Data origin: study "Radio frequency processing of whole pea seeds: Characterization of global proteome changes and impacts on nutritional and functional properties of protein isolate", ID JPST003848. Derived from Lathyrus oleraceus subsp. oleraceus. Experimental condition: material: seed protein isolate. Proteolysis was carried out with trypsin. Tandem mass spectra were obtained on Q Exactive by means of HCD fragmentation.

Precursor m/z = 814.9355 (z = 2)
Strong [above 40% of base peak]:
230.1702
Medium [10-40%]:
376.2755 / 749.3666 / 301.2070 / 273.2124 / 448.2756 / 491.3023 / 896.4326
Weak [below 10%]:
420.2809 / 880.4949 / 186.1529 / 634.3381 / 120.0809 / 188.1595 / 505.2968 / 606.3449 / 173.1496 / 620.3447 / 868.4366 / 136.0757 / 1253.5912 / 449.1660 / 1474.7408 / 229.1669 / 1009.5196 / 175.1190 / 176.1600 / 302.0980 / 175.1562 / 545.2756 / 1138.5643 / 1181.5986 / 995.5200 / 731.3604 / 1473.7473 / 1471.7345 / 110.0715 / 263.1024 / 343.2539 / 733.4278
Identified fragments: 120.0809 (Imm-F), 230.1702 (whole tag), 263.1024 (int DF), 273.2124 (a1), 301.2070 (b1), 302.0980 (int GED), 376.2755 (y1), 420.2809 (a2), 448.2756 (b2), 449.1660 (int FGED), 491.3023 (y2), 505.2968 (b3), 606.3449 (a4), 620.3447 (y3), 634.3381 (b4), 731.3604 (b5-H2O), 733.4278 (y4), 749.3666 (b5), 868.4366 (a6), 880.4949 (y5), 896.4326 (b6), 995.5200 (y6), 1009.5196 (b7), 1138.5643 (b8), 1181.5986 (y8), 1253.5912 (b9)
Best match: [TMT6plex]-AFGEDFLEDK[TMT6plex] (0.99)
Modifications: a TMT 6/10/11-plex tag on the N-terminus and a TMT 6/10/11-plex tag on K10; Elemental formula: C69[13C]8H115N13[15N]2O23; Matched intensity: 86%; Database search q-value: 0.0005; Neutral mass: 1627.856 Da; Residues the ladder does not order: none